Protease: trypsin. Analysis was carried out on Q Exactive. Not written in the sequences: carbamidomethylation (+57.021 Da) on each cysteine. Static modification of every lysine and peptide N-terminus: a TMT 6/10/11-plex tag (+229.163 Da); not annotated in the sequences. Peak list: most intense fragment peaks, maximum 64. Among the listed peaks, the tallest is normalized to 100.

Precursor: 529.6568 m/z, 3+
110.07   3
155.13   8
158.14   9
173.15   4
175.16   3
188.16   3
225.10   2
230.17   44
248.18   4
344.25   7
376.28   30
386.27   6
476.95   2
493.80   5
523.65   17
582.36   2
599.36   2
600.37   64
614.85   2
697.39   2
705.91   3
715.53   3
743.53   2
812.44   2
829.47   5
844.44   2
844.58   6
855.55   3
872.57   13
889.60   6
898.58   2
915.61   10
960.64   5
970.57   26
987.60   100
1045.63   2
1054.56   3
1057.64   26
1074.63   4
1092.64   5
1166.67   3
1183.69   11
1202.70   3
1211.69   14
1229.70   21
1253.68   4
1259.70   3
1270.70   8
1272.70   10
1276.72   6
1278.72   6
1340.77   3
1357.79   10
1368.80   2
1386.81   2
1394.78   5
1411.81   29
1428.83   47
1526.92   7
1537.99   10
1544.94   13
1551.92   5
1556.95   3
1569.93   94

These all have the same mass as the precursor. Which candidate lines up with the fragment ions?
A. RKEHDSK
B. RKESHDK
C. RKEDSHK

C
How many b and y ions does each candidate match? 6 for A, 6 for B and 9 for C.

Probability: 99%
Peak annotations: 376.28 (y1), 600.37 (y3), 844.44 (y5), 386.27 (b1), 743.53 (b2), 872.57 (b3), 987.60 (b4), 1074.63 (b5), 1211.69 (b6), 582.36 (y3-H2O), 855.55 (b3-NH3), 970.57 (b4-NH3), 715.53 (a2), 844.58 (a3), 1183.69 (a6), 523.65 (precursor-H2O³⁺), 225.10 (internal-SH), 110.07 (Imm-H), 230.17 (whole tag)